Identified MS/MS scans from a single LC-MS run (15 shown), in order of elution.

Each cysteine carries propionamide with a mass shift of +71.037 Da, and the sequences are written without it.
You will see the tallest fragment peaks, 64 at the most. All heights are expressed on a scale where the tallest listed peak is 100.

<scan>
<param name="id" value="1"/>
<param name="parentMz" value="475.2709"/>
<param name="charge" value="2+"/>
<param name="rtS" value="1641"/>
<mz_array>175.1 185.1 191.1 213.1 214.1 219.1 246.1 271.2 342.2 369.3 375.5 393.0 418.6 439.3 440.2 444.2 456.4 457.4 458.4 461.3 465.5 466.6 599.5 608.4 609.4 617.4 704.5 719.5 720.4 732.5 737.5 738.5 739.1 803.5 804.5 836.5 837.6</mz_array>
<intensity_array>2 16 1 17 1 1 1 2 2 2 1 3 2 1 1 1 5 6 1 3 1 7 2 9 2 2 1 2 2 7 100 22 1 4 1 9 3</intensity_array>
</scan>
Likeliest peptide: IVEQSFVK
How sure: near certain
Alternative assignments: none close
Mass error: -0.8 ppm | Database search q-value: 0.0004 | Neutral mass: 948.527 Da | Order not fixed by the main ion series: Q4-V7
What each peak is: 608.4 is y5, 737.5 is y6, 836.5 is y7, 418.6 is y7²⁺, 213.1 is b2, 342.2 is b3, 803.5 is b7, 185.1 is a2, 609.4 is y5 iso1, 738.5 is y6 iso1, 804.5 is b7 iso1, 837.6 is y7 iso1

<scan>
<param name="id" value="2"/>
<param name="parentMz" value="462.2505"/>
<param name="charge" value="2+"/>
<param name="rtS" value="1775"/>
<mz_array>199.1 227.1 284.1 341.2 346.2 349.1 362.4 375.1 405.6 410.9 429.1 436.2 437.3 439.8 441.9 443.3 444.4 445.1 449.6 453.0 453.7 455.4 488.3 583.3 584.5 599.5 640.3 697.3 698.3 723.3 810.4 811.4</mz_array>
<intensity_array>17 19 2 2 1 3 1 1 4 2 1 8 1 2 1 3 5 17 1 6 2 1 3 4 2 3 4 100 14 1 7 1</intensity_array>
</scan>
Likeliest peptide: ILGGFSSSR
How sure: near certain
Alternative assignments: none close
Mass error: -0.8 ppm | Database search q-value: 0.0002 | Neutral mass: 922.486 Da | Order not fixed by the main ion series: S7-R9
What each peak is: 349.1 is y3, 436.2 is y4, 583.3 is y5, 640.3 is y6, 697.3 is y7, 810.4 is y8, 405.6 is y8²⁺, 227.1 is b2, 341.2 is b4, 488.3 is b5, 199.1 is a2, 437.3 is y4 iso1, 698.3 is y7 iso1, 811.4 is y8 iso1

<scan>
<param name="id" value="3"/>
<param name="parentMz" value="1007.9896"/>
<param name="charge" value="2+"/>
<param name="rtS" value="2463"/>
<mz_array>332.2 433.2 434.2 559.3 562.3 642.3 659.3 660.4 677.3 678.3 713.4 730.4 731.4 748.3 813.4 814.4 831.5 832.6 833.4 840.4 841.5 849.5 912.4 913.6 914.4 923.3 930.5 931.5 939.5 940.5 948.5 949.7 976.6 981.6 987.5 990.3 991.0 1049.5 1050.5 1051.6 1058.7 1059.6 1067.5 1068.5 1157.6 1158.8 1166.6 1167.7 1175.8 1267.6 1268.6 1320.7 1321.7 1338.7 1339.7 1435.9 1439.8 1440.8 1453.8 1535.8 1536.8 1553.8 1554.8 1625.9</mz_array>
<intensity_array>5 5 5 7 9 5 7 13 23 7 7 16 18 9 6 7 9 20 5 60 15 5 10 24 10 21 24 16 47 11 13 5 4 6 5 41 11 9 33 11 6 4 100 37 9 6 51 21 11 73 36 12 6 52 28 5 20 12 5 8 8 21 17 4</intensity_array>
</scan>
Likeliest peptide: LGYGANTATVQVYDETGQK
How sure: near certain
Alternative assignments: none close
Mass error: +0.1 ppm | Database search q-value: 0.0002 | Neutral mass: 2013.965 Da | Order not fixed by the main ion series: L1-G2, Y3-G4, Y13-D14, G17-K19
What each peak is: 332.2 is y3, 433.2 is y4, 562.3 is y5, 840.4 is y7, 939.5 is y8, 1067.5 is y9, 1166.6 is y10, 1267.6 is y11, 1338.7 is y12, 1439.8 is y13, 1553.8 is y14, 813.4 is y15²⁺, 923.3 is y17²⁺, 748.3 is b8, 849.5 is b9, 948.5 is b10, 1175.8 is b12, 1453.8 is b14, 1049.5 is y9-H2O, 1050.5 is y9-NH3, 1535.8 is y14-H2O, 559.3 is b6-NH3, 730.4 is b8-H2O, 731.4 is b8-NH3, 831.5 is b9-H2O, 930.5 is b10-H2O, 1058.7 is b11-H2O, 1157.6 is b12-H2O, 1320.7 is b13-H2O, 434.2 is a5, 660.4 is b7-NH3 or y6-NH3, 677.3 is y6 or b7, 841.5 is y7 iso1, 940.5 is y8 iso1, 949.7 is b10 iso1, 1051.6 is y9-NH3 iso1, 1068.5 is y9 iso1, 1158.8 is b12-H2O iso1, 1167.7 is y10 iso1, 1268.6 is y11 iso1, 1339.7 is y12 iso1, 1440.8 is y13 iso1, 1554.8 is y14 iso1

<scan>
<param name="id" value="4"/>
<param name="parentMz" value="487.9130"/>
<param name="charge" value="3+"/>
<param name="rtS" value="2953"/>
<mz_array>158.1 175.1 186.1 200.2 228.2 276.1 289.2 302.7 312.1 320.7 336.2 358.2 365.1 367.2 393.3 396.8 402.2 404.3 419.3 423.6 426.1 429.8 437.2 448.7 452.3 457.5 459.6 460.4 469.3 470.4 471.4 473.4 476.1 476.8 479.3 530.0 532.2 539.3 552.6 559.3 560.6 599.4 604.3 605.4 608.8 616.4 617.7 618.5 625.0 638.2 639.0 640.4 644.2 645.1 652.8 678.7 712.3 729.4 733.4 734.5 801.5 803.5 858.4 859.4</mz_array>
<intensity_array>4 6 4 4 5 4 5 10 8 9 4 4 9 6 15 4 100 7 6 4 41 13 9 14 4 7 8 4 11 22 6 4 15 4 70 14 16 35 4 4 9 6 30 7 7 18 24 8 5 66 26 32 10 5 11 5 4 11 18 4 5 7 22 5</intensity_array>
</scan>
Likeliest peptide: NIEAMGLEISQEK
How sure: near certain
Alternative assignments: none close
Mass error: -0.6 ppm | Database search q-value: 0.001 | Neutral mass: 1460.717 Da | Order not fixed by the main ion series: N1-I2, E3-M5, I9-S10, E12-K13
What each peak is: 276.1 is y2, 404.3 is y3, 604.3 is y5, 302.7 is y5²⁺, 733.4 is y6, 367.2 is y6²⁺, 452.3 is y8²⁺, 617.7 is y11²⁺, 228.2 is b2, 559.3 is b5, 616.4 is b6, 729.4 is b7, 365.1 is b7²⁺, 858.4 is b8, 429.8 is b8²⁺, 530.0 is b10²⁺, 712.3 is b7-NH3, 200.2 is a2, 605.4 is y5 iso1, 734.5 is y6 iso1, 859.4 is b8 iso1

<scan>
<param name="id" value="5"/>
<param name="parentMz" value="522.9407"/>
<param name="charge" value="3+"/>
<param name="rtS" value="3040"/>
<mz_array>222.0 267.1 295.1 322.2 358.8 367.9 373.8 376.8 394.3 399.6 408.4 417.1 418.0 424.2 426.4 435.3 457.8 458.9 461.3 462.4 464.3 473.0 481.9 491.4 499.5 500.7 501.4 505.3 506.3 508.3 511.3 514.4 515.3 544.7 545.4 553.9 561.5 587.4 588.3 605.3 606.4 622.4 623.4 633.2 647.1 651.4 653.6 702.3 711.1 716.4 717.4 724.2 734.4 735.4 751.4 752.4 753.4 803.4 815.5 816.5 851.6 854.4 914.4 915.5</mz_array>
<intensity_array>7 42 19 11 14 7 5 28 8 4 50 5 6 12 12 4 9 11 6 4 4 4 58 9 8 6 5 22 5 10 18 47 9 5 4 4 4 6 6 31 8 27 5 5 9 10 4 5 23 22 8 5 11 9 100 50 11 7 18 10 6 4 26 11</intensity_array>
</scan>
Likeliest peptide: ARPVYEVFSGWQK
How sure: near certain
Alternative assignments: none close
Mass error: +0.8 ppm | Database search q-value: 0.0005 | Neutral mass: 1565.800 Da | Order not fixed by the main ion series: R2-V4, S9-G10
What each peak is: 461.3 is y3, 605.3 is y5, 376.8 is y6²⁺, 851.6 is y7, 426.4 is y7²⁺, 499.5 is y12³⁺, 424.2 is b4, 587.4 is b5, 716.4 is b6, 358.8 is b6²⁺, 815.5 is b7, 408.4 is b7²⁺, 481.9 is b8²⁺, 553.9 is b10²⁺, 647.1 is b11²⁺, 711.1 is b12²⁺, 588.3 is y5-NH3, 734.4 is y6-H2O, 606.4 is y5 iso1, 717.4 is b6 iso1, 816.5 is b7 iso1

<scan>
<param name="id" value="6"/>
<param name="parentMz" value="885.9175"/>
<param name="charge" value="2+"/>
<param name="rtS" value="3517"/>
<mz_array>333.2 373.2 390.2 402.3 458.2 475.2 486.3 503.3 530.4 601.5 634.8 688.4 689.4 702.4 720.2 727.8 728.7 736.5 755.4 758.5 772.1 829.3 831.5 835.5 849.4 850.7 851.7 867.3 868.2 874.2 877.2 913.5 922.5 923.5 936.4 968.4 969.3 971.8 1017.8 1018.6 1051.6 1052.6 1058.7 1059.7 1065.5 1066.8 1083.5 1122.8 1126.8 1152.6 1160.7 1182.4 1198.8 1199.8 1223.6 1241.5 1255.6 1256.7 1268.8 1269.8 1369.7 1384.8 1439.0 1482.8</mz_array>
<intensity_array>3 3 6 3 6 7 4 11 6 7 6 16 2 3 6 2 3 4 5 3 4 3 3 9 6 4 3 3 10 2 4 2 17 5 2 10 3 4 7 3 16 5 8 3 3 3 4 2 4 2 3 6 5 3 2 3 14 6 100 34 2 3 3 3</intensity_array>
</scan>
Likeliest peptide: LDASEGFESFSAQINR
How sure: near certain
Alternative assignments: none close
Mass error: -0.9 ppm | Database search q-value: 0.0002 | Neutral mass: 1769.820 Da | Order not fixed by the main ion series: L1-A3, N15-R16
What each peak is: 402.3 is y3, 530.4 is y4, 601.5 is y5, 688.4 is y6, 835.5 is y7, 922.5 is y8, 1051.6 is y9, 1198.8 is y10, 1255.6 is y11, 1384.8 is y12, 736.5 is y13²⁺, 849.4 is b8, 936.4 is b9, 1083.5 is b10, 1241.5 is b12, 1369.7 is b13, 1482.8 is b14, 702.4 is b7-H2O, 831.5 is b8-H2O, 1065.5 is b10-H2O, 1152.6 is b11-H2O, 1223.6 is b12-H2O, 689.4 is y6 iso1, 923.5 is y8 iso1, 1052.6 is y9 iso1, 1199.8 is y10 iso1, 1256.7 is y11 iso1

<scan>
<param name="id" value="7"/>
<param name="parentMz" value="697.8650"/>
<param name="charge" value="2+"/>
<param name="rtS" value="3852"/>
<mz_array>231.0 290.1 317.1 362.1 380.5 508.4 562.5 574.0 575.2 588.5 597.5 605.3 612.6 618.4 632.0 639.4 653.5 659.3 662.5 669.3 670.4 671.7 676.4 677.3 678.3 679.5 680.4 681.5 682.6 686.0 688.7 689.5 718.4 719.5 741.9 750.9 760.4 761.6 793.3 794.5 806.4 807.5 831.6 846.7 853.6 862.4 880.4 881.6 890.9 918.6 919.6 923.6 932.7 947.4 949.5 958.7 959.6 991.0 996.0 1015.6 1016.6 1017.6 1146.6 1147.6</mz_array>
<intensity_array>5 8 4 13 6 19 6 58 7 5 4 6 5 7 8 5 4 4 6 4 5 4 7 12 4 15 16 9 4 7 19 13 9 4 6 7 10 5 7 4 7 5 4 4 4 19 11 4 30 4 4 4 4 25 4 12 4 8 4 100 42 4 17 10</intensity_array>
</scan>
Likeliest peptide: FTMPSLIEESIK
How sure: near certain
Alternative assignments: none close
Mass error: -0.6 ppm | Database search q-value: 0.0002 | Neutral mass: 1393.715 Da | Order not fixed by the main ion series: F1-T2, E9-K12
What each peak is: 605.3 is y5, 718.4 is y6, 831.6 is y7, 918.6 is y8, 1015.6 is y9, 508.4 is y9²⁺, 1146.6 is y10, 574.0 is y10²⁺, 677.3 is b6, 919.6 is b8, 231.0 is b2-H2O, 362.1 is b3-H2O, 659.3 is b6-H2O, 688.7 is precursor-H2O²⁺, 678.3 is b6 iso1, 719.5 is y6 iso1, 1016.6 is y9 iso1, 1147.6 is y10 iso1

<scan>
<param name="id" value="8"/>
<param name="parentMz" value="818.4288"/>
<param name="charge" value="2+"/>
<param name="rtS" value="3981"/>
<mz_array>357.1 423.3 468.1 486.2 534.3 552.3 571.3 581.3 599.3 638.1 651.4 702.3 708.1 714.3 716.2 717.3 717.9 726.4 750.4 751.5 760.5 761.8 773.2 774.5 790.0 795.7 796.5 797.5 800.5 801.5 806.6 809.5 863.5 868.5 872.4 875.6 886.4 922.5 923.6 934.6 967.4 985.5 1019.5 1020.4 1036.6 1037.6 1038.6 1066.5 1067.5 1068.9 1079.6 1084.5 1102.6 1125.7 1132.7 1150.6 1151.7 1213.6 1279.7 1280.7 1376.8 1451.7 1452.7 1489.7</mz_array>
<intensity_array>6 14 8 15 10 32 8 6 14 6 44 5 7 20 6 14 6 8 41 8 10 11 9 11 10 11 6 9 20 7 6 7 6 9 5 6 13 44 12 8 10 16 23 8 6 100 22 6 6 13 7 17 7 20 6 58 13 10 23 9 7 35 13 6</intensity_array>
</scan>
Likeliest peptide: IAGDELDTAVVEYLK
How sure: near certain
Alternative assignments: none close
Mass error: +1.7 ppm | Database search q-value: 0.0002 | Neutral mass: 1634.843 Da | Order not fixed by the main ion series: G3-D4, T8-A9, Y13-L14
What each peak is: 423.3 is y3, 552.3 is y4, 651.4 is y5, 750.4 is y6, 922.5 is y8, 1037.6 is y9, 1150.6 is y10, 1279.7 is y11, 1451.7 is y13, 726.4 is y13²⁺, 761.8 is y14²⁺, 357.1 is b4, 486.2 is b5, 599.3 is b6, 714.3 is b7, 886.4 is b9, 985.5 is b10, 1084.5 is b11, 1213.6 is b12, 1489.7 is b14, 534.3 is y4-H2O, 1019.5 is y9-H2O, 1132.7 is y10-H2O, 468.1 is b5-H2O, 581.3 is b6-H2O, 967.4 is b10-H2O, 1066.5 is b11-H2O, 571.3 is a6, 809.5 is precursor-H2O²⁺, 751.5 is y6 iso1, 923.6 is y8 iso1, 1020.4 is y9-H2O iso1, 1038.6 is y9 iso1, 1151.7 is y10 iso1, 1280.7 is y11 iso1, 1452.7 is y13 iso1

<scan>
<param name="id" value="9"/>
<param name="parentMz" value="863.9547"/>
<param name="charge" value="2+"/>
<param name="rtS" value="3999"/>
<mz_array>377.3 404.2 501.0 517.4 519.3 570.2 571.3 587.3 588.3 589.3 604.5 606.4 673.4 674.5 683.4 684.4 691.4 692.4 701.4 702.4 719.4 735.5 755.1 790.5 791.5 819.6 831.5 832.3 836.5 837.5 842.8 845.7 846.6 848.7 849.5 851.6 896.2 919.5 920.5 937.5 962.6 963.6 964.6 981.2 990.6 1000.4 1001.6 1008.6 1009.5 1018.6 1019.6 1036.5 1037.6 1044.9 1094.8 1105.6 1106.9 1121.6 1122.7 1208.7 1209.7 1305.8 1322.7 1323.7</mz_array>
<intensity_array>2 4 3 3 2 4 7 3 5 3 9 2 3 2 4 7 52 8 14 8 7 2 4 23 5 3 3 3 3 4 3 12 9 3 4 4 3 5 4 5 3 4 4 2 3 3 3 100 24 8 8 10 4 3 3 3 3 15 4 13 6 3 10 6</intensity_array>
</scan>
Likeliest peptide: LSGFNSIFAVSSIDAAK
How sure: near certain
Alternative assignments: none close
Mass error: +0.6 ppm | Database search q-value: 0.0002 | Neutral mass: 1725.895 Da | Order not fixed by the main ion series: L1-F4, F8-A9, D14-K17
What each peak is: 404.2 is y4, 517.4 is y5, 604.5 is y6, 691.4 is y7, 790.5 is y8, 1008.6 is y10, 1121.6 is y11, 1208.7 is y12, 1322.7 is y13, 519.3 is b5, 606.4 is b6, 719.4 is b7, 937.5 is b9, 1036.5 is b10, 1323.7 is b13, 587.3 is y6-NH3, 673.4 is y7-H2O, 588.3 is b6-H2O, 701.4 is b7-H2O, 849.5 is b8-NH3, 919.5 is b9-H2O, 1018.6 is b10-H2O, 1019.6 is b10-NH3, 1105.6 is b11-H2O, 377.3 is a4, 692.4 is y7 iso1, 791.5 is y8 iso1, 1009.5 is y10 iso1, 1037.6 is b10 iso1, 1122.7 is y11 iso1, 1209.7 is y12 iso1

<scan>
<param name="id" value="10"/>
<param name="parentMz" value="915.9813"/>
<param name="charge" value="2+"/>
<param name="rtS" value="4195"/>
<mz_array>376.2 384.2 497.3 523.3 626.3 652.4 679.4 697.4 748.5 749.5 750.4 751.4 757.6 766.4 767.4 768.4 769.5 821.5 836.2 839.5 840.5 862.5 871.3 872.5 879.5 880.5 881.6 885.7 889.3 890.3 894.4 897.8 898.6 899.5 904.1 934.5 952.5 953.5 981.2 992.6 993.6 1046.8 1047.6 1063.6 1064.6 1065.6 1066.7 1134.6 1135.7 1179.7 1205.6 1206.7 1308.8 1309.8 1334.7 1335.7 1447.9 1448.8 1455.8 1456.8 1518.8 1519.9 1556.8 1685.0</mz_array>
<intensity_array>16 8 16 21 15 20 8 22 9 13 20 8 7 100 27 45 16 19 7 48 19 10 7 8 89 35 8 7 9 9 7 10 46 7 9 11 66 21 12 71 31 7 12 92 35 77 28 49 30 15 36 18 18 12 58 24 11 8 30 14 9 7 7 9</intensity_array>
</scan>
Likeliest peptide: SPQAIEAAALLNEFTQK
How sure: near certain
Alternative assignments: none close
Mass error: -2.3 ppm | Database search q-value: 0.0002 | Neutral mass: 1829.948 Da | Order not fixed by the main ion series: P2-Q3
What each peak is: 376.2 is y3, 523.3 is y4, 652.4 is y5, 766.4 is y6, 879.5 is y7, 992.6 is y8, 1063.6 is y9, 1134.6 is y10, 1205.6 is y11, 1334.7 is y12, 1447.9 is y13, 1518.8 is y14, 872.5 is y16²⁺, 384.2 is b4, 497.3 is b5, 626.3 is b6, 697.4 is b7, 768.4 is b8, 839.5 is b9, 952.5 is b10, 1065.6 is b11, 1179.7 is b12, 1308.8 is b13, 1455.8 is b14, 1556.8 is b15, 1685.0 is b16, 862.5 is y7-NH3, 679.4 is b7-H2O, 750.4 is b8-H2O, 821.5 is b9-H2O, 934.5 is b10-H2O, 1047.6 is b11-H2O, 767.4 is y6 iso1, 769.5 is b8 iso1, 840.5 is b9 iso1, 880.5 is y7 iso1, 953.5 is b10 iso1, 993.6 is y8 iso1, 1064.6 is y9 iso1, 1066.7 is b11 iso1, 1135.7 is y10 iso1, 1206.7 is y11 iso1, 1309.8 is b13 iso1, 1335.7 is y12 iso1, 1448.8 is y13 iso1, 1456.8 is b14 iso1, 1519.9 is y14 iso1

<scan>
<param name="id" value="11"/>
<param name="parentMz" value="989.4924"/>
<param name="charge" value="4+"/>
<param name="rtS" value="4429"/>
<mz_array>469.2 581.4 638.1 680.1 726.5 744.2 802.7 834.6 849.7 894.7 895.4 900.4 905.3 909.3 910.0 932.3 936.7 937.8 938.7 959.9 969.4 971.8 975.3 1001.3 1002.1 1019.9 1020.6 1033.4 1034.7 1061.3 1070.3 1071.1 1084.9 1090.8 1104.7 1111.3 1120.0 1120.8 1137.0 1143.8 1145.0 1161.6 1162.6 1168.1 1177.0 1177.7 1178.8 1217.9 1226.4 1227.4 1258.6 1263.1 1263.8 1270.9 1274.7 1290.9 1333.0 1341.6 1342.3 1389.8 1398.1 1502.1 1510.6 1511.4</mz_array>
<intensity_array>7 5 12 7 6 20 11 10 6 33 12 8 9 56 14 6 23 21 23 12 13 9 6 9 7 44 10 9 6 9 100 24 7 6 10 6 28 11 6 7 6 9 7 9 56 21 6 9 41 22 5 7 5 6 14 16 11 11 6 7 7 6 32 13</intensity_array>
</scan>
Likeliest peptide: LGSFTSQIAQGALTEVNVTYSGDIAAHDTAPLTM[Oxidation]ALM[Oxidation]K
How sure: very likely
Alternative assignments: none close
Mass error: +0.4 ppm | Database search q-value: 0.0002 | Neutral mass: 3953.940 Da | Order not fixed by the main ion series: L1-I8, A9-Q10, G11-A12, Y20-S21, G22-A30, P31-L32, T33-K38
What each peak is: 726.5 is y6, 936.7 is y8, 1019.9 is y19²⁺, 680.1 is y19³⁺, 1070.3 is y20²⁺, 1120.0 is y21²⁺, 1177.0 is y22²⁺, 1226.4 is y23²⁺, 1290.9 is y24²⁺, 1341.6 is y25²⁺, 932.3 is y26³⁺, 834.6 is b8, 1033.4 is b10, 1161.6 is b12, 1274.7 is b13, 959.9 is b19²⁺, 1084.9 is b21²⁺, 1510.6 is b30²⁺, 894.7 is y25³⁺ or y17²⁺, 1162.6 is b12 iso1

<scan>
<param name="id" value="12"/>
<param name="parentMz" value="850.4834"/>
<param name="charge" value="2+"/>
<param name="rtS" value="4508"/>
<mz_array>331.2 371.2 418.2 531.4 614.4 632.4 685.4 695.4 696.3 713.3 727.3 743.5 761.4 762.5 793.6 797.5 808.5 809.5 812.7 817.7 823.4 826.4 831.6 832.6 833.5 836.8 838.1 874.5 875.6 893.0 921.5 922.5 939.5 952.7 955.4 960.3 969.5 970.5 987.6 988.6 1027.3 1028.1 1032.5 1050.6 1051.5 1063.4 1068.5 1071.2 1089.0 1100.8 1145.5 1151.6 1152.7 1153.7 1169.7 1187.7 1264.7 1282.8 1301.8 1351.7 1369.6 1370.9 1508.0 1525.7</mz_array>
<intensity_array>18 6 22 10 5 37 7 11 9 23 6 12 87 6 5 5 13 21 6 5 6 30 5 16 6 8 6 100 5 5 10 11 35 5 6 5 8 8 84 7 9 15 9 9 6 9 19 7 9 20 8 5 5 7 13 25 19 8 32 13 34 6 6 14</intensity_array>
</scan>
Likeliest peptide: VADINSLLIETISGVR
How sure: near certain
Alternative assignments: none close
Mass error: +0.4 ppm | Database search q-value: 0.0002 | Neutral mass: 1698.952 Da | Order not fixed by the main ion series: V1-I4, G14-V15
What each peak is: 331.2 is y3, 418.2 is y4, 531.4 is y5, 632.4 is y6, 761.4 is y7, 874.5 is y8, 987.6 is y9, 1100.8 is y10, 1187.7 is y11, 1301.8 is y12, 713.3 is b7, 826.4 is b8, 939.5 is b9, 1068.5 is b10, 1169.7 is b11, 1282.8 is b12, 1369.6 is b13, 1525.7 is b15, 614.4 is y6-H2O, 743.5 is y7-H2O, 969.5 is y9-H2O, 695.4 is b7-H2O, 808.5 is b8-H2O, 809.5 is b8-NH3, 921.5 is b9-H2O, 922.5 is b9-NH3, 1050.6 is b10-H2O, 1151.6 is b11-H2O, 1264.7 is b12-H2O, 1351.7 is b13-H2O, 371.2 is a4, 685.4 is a7, 762.5 is y7 iso1, 875.6 is y8 iso1, 988.6 is y9 iso1

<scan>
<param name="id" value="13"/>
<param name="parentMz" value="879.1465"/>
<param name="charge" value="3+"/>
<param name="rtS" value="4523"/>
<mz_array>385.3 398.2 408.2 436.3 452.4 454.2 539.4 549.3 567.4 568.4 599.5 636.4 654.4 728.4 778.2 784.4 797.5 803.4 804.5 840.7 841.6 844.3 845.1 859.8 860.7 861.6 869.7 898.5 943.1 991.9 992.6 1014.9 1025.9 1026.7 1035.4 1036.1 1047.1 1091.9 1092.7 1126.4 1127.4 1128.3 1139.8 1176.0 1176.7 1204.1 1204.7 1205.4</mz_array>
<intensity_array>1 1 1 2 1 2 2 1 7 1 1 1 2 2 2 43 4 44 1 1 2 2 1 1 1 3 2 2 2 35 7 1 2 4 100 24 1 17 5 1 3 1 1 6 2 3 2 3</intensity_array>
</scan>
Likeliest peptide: DLGPAISPFNSFLHLQGLETLPLR
How sure: near certain
Alternative assignments: none close
Mass error: +0.3 ppm | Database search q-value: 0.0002 | Neutral mass: 2634.418 Da | Order not fixed by the main ion series: D1-L2, P8-L15, Q16-G17, L18-R24
What each peak is: 841.6 is y7, 1026.7 is y9, 991.9 is y17²⁺, 1035.4 is y18²⁺, 1091.9 is y19²⁺, 1127.4 is y20²⁺, 1176.0 is y21²⁺, 784.4 is y21³⁺, 1204.1 is y22²⁺, 803.4 is y22³⁺, 454.2 is b5, 567.4 is b6, 436.3 is b5-H2O, 539.4 is a6, 568.4 is b6 iso1

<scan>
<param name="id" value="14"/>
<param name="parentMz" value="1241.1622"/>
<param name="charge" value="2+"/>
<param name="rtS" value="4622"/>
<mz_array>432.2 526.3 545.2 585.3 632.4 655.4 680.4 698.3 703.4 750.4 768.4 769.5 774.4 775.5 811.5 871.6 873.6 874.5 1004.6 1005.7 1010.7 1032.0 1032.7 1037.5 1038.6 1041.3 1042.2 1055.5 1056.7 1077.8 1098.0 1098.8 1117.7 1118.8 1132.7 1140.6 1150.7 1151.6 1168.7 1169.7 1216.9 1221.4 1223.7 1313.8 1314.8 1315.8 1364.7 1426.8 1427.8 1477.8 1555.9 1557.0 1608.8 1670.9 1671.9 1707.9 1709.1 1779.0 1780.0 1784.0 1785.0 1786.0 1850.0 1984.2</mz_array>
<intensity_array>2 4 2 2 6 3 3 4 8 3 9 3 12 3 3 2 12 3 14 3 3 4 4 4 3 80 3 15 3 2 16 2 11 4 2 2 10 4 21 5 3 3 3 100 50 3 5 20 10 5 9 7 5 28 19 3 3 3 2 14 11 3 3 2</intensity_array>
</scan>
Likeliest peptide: SAEIPSLIDELPVLMVAASLAEGR
How sure: near certain
Alternative assignments: none close
Mass error: -3.9 ppm | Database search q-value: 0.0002 | Neutral mass: 2480.310 Da | Order not fixed by the main ion series: S1-E3, P5-S6, P12-V13, A21-R24
What each peak is: 432.2 is y4, 545.2 is y5, 632.4 is y6, 703.4 is y7, 774.4 is y8, 873.6 is y9, 1004.6 is y10, 1117.7 is y11, 1313.8 is y13, 1426.8 is y14, 1555.9 is y15, 1670.9 is y16, 1784.0 is y17, 1041.3 is y20²⁺, 1098.0 is y21²⁺, 585.3 is b6, 698.3 is b7, 811.5 is b8, 1055.5 is b10, 1168.7 is b11, 1364.7 is b13, 1477.8 is b14, 1608.8 is b15, 1707.9 is b16, 1779.0 is b17, 1850.0 is b18, 1032.0 is y20-H2O²⁺, 680.4 is b7-H2O, 1037.5 is b10-H2O, 1150.7 is b11-H2O, 1140.6 is a11, 775.5 is y8 iso1, 874.5 is y9 iso1, 1005.7 is y10 iso1, 1038.6 is b10-H2O iso1, 1056.7 is b10 iso1, 1118.8 is y11 iso1, 1169.7 is b11 iso1, 1314.8 is y13 iso1, 1427.8 is y14 iso1, 1557.0 is y15 iso1, 1671.9 is y16 iso1, 1709.1 is b16 iso1, 1780.0 is b17 iso1, 1785.0 is y17 iso1

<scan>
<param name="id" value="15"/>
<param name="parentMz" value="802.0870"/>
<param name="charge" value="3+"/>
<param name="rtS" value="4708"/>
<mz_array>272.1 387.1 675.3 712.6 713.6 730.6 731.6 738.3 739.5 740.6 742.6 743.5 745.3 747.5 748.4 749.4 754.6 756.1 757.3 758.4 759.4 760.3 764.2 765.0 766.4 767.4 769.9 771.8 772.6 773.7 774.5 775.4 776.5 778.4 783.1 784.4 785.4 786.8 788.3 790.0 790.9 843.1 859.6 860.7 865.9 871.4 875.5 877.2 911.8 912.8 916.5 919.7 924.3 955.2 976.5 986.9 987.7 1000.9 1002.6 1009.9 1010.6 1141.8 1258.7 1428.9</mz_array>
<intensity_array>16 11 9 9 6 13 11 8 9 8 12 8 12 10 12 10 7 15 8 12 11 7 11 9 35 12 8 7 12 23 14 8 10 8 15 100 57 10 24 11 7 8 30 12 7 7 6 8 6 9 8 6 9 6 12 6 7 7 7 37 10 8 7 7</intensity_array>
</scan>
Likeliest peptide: DAVEFLIAGATAVAVGTANFVDPR
How sure: very likely
Alternative assignments: none close
Mass error: -1.8 ppm | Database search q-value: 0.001 | Neutral mass: 2403.239 Da | Order not fixed by the main ion series: D1-L6, A10-V13, A14-V15, G16-V21, P23-R24
What each peak is: 272.1 is y2, 387.1 is y3, 976.5 is y9, 745.3 is y15²⁺, 773.7 is y16²⁺, 865.9 is y18²⁺, 675.3 is b6, 788.3 is b7, 859.6 is b8, 916.5 is b9, 1258.7 is b13, 1428.9 is b15, 1009.9 is b21²⁺, 860.7 is b8 iso1

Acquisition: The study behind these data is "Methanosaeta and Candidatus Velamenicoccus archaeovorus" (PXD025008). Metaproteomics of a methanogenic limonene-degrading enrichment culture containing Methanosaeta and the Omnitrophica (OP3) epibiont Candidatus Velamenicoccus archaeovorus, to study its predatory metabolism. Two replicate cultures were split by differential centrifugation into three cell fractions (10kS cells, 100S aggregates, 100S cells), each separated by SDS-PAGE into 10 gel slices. Sample details: run type: fraction series; organism: Methanosaeta and Candidatus Velamenicoccus archaeovorus (enrichment culture); material: cells; medium: methanogenic medium with limonene as carbon source; extract: 10 000 S pellet (10kS cells); fraction: gel slice 02. Proteins were digested with trypsin. Fragment spectra were generated by CID and measured on LTQ Orbitrap Velos. Low-resolution MS/MS; allow 0.5 m/z on fragment masses.